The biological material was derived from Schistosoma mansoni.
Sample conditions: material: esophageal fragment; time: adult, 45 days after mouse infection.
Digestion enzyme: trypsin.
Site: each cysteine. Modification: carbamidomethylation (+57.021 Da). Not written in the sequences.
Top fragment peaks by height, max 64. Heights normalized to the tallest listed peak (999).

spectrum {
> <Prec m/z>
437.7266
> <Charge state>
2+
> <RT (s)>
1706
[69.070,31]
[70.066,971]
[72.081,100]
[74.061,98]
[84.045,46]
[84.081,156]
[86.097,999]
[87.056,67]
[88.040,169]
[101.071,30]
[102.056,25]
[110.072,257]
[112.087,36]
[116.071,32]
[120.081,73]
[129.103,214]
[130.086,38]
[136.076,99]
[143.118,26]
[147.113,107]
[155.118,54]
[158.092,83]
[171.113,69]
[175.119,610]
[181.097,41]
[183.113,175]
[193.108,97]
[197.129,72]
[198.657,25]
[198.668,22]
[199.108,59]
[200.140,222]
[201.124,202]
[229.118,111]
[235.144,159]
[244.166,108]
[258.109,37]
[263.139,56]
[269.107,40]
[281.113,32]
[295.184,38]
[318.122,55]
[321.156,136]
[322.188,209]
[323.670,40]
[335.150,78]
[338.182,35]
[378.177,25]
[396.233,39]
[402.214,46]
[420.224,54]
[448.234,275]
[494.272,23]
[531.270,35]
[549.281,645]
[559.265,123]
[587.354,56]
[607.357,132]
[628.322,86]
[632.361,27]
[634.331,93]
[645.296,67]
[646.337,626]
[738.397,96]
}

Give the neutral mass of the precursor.
It comes to 873.439 Da, via (m/z − 1.00728) × 2.

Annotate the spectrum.
175.12 y1+ +R, 335.15 y2+ +C, 448.23 y3+ +I, 549.28 y4+ +T, 646.34 y5+ +P, 323.67 y5++, 229.12 b2+ +ID, 158.09 y1-NH3+, 318.12 y2-NH3+, 531.27 y4-H2O+, 628.32 y5-H2O+, 201.12 a2+, 171.11 PT-CO internal, 181.10 PT-H2O internal, 199.11 PT internal, 70.07 Imm-P, 74.06 Imm-T, 86.10 Imm-L/I, 88.04 Imm-D, 112.09 Imm-R-NH3

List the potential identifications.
{"IDPTICR": "firm, 99%"}

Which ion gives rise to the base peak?
What appears at m/z 86.097 is Imm-L/I, namely the immonium ion of leucine or isoleucine.

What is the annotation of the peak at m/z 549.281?
m/z 549.281 represents y4+, namely the last 4 residues (TICR), charge 1+.

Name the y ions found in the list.
y1, y2, y3, y4 and y5.